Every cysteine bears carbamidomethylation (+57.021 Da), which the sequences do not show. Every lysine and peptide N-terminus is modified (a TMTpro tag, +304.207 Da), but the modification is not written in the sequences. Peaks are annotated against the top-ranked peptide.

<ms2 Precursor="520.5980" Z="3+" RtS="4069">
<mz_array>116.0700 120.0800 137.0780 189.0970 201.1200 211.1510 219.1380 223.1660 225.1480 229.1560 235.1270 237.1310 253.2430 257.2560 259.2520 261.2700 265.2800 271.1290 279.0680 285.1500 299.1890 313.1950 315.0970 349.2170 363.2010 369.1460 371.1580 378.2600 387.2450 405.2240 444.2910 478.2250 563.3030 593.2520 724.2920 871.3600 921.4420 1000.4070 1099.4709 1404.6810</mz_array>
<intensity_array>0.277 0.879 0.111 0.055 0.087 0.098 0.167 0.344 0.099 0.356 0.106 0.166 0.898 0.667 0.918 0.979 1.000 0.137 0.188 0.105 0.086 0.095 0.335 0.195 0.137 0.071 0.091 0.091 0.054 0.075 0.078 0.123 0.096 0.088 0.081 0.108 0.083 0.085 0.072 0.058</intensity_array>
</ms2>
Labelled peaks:
363.2010  y3
478.2250  y4
593.2520  y5
724.2920  y6
871.3600  y7
1000.4070  y8
1099.4709  y9
120.0800  immonium F
Peptide: RVEFMDDTSR 98%
Monoisotopic mass: 1558.7734 Da | Error: -0.8 ppm | Intensity explained: 16% | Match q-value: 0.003 | Measured neutral mass: 1558.772 Da | Cleavage: one end was not made by the enzyme

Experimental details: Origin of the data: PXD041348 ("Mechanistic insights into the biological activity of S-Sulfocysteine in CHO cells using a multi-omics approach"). Biological source: Cricetulus griseus. Sample details: run type: fraction series; strain: CHO-K1 GS; material: cells; extract: tryptic peptides, high pH reversed-phase fraction; fraction: fraction 2. The peptides come from proteins digested with trypsin. The peptides were measured on timsTOF Pro.